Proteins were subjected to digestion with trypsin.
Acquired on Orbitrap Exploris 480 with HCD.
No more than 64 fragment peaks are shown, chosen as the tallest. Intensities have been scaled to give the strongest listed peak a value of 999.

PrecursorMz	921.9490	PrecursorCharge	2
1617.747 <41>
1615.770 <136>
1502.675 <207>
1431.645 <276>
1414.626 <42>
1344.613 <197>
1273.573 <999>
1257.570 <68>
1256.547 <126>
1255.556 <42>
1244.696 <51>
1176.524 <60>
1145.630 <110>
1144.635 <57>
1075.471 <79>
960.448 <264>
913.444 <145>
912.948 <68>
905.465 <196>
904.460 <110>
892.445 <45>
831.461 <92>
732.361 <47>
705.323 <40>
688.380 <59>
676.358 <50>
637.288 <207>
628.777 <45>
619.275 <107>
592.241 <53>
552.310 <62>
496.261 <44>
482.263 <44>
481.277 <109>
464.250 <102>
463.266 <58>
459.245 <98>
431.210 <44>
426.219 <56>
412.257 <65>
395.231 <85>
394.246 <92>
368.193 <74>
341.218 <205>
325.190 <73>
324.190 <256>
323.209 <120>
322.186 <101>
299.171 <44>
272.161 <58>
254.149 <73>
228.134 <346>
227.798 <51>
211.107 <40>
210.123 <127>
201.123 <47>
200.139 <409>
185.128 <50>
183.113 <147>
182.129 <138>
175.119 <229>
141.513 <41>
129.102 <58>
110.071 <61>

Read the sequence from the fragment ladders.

In neutral form, the 2+ precursor at m/z 921.9490 has a mass of 1841.883 Da.

Reading the y ions from the C-terminus, with water plus a proton (19.018) as the start:
y1 175.119: +156.101 = R
y2 322.186: +147.067 = F
y3 459.245: +137.059 = H
y4 619.275: +160.030 = C(+57.02)
y5 732.361: +113.086 = L/I
y7 960.448: +228.087 = a gap, perhaps M + P, or N + N
y8 1075.471: +115.023 = D
y9 1176.524: +101.053 = T
y10 1273.573: +97.049 = P
y11 1344.613: +71.040 = A
y12 1431.645: +87.032 = S
y13 1502.675: +71.030 = A
y14 1615.770: +113.095 = L/I
Step from the final y ion to the whole peptide (MH+): 227.12 = a gap, perhaps A + R, or L/I + N, or Q + V

Stepping through the b ions from the N-terminus, beginning from a proton (1.007):
b2 228.134: +227.127 = a gap, perhaps A + R, or L/I + N, or Q + V
b3 341.218: +113.084 = L/I
b4 412.257: +71.039 = A

Combined: <gap 227.127>LASAPTD<gap 228.087>LC[Carbamidomethyl]HFR. These steps give only the mass of each gap. I and L are not distinguished.

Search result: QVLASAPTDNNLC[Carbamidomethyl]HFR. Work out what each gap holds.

QV weighs 227.127, for the gap of 227.127.
NN weighs 228.086, for the gap of 228.087.
Peptide mass: 1841.884 Da (calculated).

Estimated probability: 99%
Peak identities: 175.119 (y1 +R), 322.186 (y2 +F), 459.245 (y3 +H), 619.275 (y4 +C[Carbamidomethyl]), 732.361 (y5 +L), 960.448 (y7 +NN), 1075.471 (y8 +D), 1176.524 (y9 +T), 1273.573 (y10 +P), 637.288 (y10(2+)), 1344.613 (y11 +A), 1431.645 (y12 +S), 1502.675 (y13 +A), 1615.770 (y14 +L), 228.134 (b2 +QV), 341.218 (b3 +L), 412.257 (b4 +A), 1255.556 (y10-H2O), 1256.547 (y10-NH3), 628.777 (y10-NH3(2+)), 1414.626 (y12-NH3), 210.123 (b2-H2O), 211.107 (b2-NH3), 323.209 (b3-H2O), 324.190 (b3-NH3), 394.246 (b4-H2O), 395.231 (b4-NH3), 481.277 (b5-H2O), 482.263 (b5-NH3), 552.310 (b6-H2O), 200.139 (a2), 912.948 (precursor-H2O(2+)), 913.444 (precursor-NH3(2+)), 185.128 (int LA), 254.149 (int LAS-H2O), 272.161 (int LAS), 110.071 (imm. H)